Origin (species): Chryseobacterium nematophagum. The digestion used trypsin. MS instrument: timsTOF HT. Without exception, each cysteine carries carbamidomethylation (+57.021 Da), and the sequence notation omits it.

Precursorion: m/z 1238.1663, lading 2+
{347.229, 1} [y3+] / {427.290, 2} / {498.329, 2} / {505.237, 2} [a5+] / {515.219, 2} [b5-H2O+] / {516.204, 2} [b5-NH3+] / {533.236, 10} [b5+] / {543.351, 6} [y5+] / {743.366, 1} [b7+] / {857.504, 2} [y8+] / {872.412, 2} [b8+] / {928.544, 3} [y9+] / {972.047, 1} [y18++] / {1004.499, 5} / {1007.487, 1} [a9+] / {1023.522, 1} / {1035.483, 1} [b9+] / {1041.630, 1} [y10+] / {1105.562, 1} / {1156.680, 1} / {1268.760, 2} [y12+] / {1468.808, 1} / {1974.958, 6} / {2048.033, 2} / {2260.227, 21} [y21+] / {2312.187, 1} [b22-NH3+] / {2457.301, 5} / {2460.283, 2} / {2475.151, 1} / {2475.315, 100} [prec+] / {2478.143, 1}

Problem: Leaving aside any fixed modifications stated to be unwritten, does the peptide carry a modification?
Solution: No, none to report.

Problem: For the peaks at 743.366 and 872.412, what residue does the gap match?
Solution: The observed gap, 129.046, agrees with the residue mass of glutamate (E), 129.043.

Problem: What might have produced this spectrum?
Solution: TNPGYPIEYTAINIASNLPVTVK, 99%

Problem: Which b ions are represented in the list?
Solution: b5, b7, b8 and b9.